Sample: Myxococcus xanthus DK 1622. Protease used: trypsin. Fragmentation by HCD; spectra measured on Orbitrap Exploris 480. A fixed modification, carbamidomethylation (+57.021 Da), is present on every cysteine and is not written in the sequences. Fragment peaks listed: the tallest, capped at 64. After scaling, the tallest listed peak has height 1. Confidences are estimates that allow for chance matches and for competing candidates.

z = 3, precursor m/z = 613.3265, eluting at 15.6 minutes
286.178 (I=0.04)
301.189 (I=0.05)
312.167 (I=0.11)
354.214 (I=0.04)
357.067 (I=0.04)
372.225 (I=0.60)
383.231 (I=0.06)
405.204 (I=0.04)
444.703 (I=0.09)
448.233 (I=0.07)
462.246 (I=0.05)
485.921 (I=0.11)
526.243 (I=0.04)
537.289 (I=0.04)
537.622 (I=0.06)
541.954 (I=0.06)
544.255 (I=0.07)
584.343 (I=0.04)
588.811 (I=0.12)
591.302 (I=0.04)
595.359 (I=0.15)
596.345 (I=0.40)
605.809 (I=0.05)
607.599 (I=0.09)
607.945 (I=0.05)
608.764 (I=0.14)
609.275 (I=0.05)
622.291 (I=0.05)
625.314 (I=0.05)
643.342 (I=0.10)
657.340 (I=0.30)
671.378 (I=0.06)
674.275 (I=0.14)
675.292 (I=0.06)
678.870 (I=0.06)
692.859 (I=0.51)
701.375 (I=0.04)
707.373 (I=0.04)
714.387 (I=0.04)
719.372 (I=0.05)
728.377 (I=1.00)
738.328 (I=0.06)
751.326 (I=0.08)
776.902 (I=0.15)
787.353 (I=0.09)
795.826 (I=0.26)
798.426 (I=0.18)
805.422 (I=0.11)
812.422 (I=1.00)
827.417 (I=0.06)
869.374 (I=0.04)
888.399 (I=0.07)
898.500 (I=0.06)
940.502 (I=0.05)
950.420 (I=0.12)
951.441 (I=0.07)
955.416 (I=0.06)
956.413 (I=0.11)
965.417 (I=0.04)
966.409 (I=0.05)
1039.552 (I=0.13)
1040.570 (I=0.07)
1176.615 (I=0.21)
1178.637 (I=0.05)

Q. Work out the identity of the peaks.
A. y3 +APV (286.178), y4 +P (383.231), y9 (898.500), b6 (625.314), b8 +TT (827.417), b9 +I (940.502), b10 +V (1039.552), b11 +H (1176.615), b11^2 (588.811), b12^2 +H (657.340), b13^2 +A (692.859), b14^2 +A (728.377), b15^2 +P (776.902), b16^2 +A (812.422), b8-18^2 (405.204), b14-18^2 (719.372)

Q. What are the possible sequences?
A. RGQGPETTIVHHAAPAPV - 0.99

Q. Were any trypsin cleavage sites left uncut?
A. Yes, 1; the enzyme did not cut after R1.

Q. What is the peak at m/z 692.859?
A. At m/z 692.859: b13^2, corresponding to the first 13 residues (RGQGPETTIVHHA), charge 2+.

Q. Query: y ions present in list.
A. y3, y4 and y9.

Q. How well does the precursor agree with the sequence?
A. By calculation the m/z is 613.3271, which means an error of -1.0 ppm.